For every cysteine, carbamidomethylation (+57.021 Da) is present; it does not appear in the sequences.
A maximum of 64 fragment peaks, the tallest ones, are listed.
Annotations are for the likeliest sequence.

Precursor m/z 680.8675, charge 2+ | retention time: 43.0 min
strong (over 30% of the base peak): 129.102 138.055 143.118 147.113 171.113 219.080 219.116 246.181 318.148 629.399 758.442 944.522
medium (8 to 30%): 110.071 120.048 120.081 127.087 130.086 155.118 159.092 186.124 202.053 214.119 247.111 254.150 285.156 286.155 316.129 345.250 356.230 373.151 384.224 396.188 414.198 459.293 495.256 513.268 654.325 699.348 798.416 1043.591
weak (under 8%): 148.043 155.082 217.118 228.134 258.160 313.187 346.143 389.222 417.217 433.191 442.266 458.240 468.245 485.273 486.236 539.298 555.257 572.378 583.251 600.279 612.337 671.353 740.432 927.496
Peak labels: 129.10 is y1-H2O | 130.09 is y1-NH3 | 143.12 is a2 | 147.11 is y1 | 159.09 is imm. W | 171.11 is b2 | 186.12 is NV-CO internal | 214.12 is NV internal | 219.08 is AM(+15.99) internal | 219.12 is M(+15.99)V-CO internal | 228.13 is LN internal | 246.18 is y2 | 247.11 is M(+15.99)V internal | 254.15 is b3-CH4SO | 258.16 is VW-CO internal | 285.16 is GLN internal | 286.16 is VW internal | 313.19 is NVV internal | 316.13 is WE internal | 318.15 is b3 | 345.25 is y3 | 373.15 is WEG internal | 384.22 is GLNV internal | 389.22 is a4 | 414.20 is EGLN internal | 417.22 is b4 | 433.19 is M(+15.99)VW internal | 442.27 is y4-NH3 | 459.29 is y4 | 486.24 is WEGL internal | 539.30 is b5-CH4SO | 572.38 is y5 | 629.40 is y6 | 740.43 is y7-H2O | 758.44 is y7 | 927.50 is y8-NH3 | 944.52 is y8 | 1043.59 is y9
Putative peptide: VAM(+15.99)VWEGLNVVK
Certainty: secure, 99%
Close rivals: none
Calculated monoisotopic mass: 1359.7221 Da
Order not shown by the fragments: V1-A2

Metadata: Sample organism: Homo sapiens. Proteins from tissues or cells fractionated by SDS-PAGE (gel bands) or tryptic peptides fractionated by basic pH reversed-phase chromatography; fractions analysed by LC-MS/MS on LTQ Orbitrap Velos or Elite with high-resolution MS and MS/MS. Spectra were acquired by HCD fragmentation.